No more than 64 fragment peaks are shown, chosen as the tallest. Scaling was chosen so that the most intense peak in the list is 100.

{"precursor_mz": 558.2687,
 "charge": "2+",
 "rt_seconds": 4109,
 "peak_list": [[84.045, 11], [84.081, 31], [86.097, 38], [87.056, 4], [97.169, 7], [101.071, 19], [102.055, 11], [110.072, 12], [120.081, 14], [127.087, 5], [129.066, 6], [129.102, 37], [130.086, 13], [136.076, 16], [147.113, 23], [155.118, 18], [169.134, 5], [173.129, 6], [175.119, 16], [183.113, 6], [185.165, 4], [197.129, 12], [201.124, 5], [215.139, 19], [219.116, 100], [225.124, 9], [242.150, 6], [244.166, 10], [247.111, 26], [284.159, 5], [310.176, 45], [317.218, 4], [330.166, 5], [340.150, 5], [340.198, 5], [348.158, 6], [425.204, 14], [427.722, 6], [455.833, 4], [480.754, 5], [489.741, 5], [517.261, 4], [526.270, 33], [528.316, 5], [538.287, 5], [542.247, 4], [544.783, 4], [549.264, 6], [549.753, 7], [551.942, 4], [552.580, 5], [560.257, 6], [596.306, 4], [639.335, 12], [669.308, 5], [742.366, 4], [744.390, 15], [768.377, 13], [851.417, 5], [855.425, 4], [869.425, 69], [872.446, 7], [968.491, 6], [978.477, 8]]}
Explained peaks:
y1 +K 147.113
y2 +Y 310.176
y3 +D 425.204
y4 +I 538.287
y5 +T 639.335
y6 +E 768.377
y7 +T 869.425
y8 +V 968.491
b2 +M[Oxidation]V 247.111
b3 +T 348.158
y1-H2O 129.102
y1-NH3 130.086
y7-H2O 851.417
b2-CH4SO 183.113
b3-CH4SO 284.159
b7-CH4SO 742.366
a2 219.116
parent-CH4SO++ 526.270
parent-H2O++ 549.264
parent-NH3++ 549.753
int. VT-CO 173.129
int. TI-H2O 197.129
int. VT 201.124
int. TI 215.139
int. VTE 330.166
imm. E-H2O 84.045
imm. K-NH3 84.081
imm. L/I 86.097
imm. E 102.055
imm. Y 136.076
Best candidate: M[Oxidation]VTETIDYK (very high)
Elemental formula: C48H78N10O18S
Theoretical neutral mass: 1114.5216 Da
Explained intensity: 71%
Organism: Drosophila melanogaster
Order not fixed by the main ion series: none

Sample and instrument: The sample originates from Drosophila melanogaster. Sample details: strain: S2R+; material: cells; genotype: control knockdown (lacZ dsRNA). The digesting enzyme was trypsin. Spectra were acquired by HCD fragmentation; the instrument was Q Exactive Plus.